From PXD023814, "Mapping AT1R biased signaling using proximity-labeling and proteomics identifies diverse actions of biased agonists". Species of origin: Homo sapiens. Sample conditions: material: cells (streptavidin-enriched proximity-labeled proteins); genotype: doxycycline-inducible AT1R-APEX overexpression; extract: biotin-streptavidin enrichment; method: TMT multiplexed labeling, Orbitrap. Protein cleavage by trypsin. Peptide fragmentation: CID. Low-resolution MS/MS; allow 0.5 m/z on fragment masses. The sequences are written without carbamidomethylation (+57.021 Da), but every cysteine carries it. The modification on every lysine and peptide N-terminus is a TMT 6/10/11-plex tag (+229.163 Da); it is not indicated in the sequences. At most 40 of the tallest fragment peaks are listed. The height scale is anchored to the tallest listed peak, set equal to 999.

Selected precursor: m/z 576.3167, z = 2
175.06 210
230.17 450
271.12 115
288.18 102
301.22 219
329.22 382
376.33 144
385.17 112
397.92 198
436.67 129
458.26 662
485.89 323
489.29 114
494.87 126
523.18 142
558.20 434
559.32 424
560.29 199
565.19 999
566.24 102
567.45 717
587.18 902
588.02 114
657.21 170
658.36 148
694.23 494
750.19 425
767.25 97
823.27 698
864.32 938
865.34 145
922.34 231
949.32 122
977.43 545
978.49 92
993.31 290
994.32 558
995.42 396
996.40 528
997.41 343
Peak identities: 175.06 -> y1 +R, 288.18 -> y2 +L, 565.19 -> y4 +YN, 694.23 -> y5 +E, 823.27 -> y6 +E, 329.22 -> b1 +V, 458.26 -> b2 +E, 587.18 -> b3 +E, 750.19 -> b4 +Y, 864.32 -> b5 +N, 977.43 -> b6 +L, 271.12 -> y2-NH3, 385.17 -> y3-NH3, 301.22 -> a1, 567.45 -> parent-H2O 2+, 566.24 -> y4 iso1, 588.02 -> b3 iso1, 865.34 -> b5 iso1, 978.49 -> b6 iso1
First choice: VEEYNLR (99%)
PTMs: only the fixed ones
Chemical formula: C48[13C]4H83N12[15N]O16
Precursor mass error: +0.3 ppm
Share of listed intensity explained: 59%
Backbone bonds with an ion: 6 of 6
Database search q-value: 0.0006
Protein: MARVEL domain-containing protein 2 (MARVELD2, Q8N4S9)
Order not shown by the fragments: none